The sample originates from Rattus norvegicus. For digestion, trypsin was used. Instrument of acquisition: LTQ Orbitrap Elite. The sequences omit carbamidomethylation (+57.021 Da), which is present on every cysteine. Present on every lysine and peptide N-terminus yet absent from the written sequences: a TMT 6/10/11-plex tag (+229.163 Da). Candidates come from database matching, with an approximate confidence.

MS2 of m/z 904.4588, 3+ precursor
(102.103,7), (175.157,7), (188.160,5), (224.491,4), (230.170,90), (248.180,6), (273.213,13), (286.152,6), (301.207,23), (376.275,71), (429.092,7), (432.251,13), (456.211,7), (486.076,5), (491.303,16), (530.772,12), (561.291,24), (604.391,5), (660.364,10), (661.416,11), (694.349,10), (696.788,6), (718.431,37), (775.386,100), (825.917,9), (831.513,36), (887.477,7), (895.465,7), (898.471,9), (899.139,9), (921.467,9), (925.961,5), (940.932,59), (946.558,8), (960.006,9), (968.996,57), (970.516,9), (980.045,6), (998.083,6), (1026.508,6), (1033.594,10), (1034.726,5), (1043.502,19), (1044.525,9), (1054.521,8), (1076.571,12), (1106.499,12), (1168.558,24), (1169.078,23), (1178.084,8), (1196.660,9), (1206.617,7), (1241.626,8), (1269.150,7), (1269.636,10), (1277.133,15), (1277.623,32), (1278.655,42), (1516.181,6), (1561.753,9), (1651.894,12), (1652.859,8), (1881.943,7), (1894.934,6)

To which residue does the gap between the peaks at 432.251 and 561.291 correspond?
Gap of 129.040 observed, consistent with residue mass 129.043 for glutamate (E).

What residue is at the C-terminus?
Lysine, K.

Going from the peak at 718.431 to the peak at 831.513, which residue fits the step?
A gap of 113.082 fits leucine or isoleucine (L/I), residue mass 113.084.

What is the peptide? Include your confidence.
AMEVDERPTEQYSDIGGLDK
Est. probability: 0.99
Alternative assignments: none found

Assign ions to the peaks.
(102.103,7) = none, (175.157,7) = none, (188.160,5) = none, (224.491,4) = none, (230.170,90) = tag ion, (248.180,6) = none, (273.213,13) = a1, (286.152,6) = ER internal, (301.207,23) = b1, (376.275,71) = y1, (429.092,7) = none, (432.251,13) = b2, (456.211,7) = PTEQ internal, (486.076,5) = none, (491.303,16) = y2, (530.772,12) = b7^2, (561.291,24) = b3, (604.391,5) = y3, (660.364,10) = b4, (661.416,11) = y4, (694.349,10) = b10^2, (696.788,6) = none, (718.431,37) = y5, (775.386,100) = b5, (825.917,9) = none, (831.513,36) = y6, (887.477,7) = none, (895.465,7) = y14-18^2, (898.471,9) = precursor-18^3, (899.139,9) = none, (921.467,9) = none, (925.961,5) = none, (940.932,59) = b14^2, (946.558,8) = y7, (960.006,9) = y15-18^2, (968.996,57) = y15^2, (970.516,9) = none, (980.045,6) = none, (998.083,6) = none, (1026.508,6) = y16^2, (1033.594,10) = none, (1034.726,5) = none, (1043.502,19) = b7-17, (1044.525,9) = none, (1054.521,8) = none, (1076.571,12) = none, (1106.499,12) = none, (1168.558,24) = b19^2, (1169.078,23) = none, (1178.084,8) = none, (1196.660,9) = none, (1206.617,7) = none, (1241.626,8) = b9-17, (1269.150,7) = none, (1269.636,10) = none, (1277.133,15) = none, (1277.623,32) = none, (1278.655,42) = none, (1516.181,6) = none, (1561.753,9) = none, (1651.894,12) = none, (1652.859,8) = none, (1881.943,7) = none, (1894.934,6) = none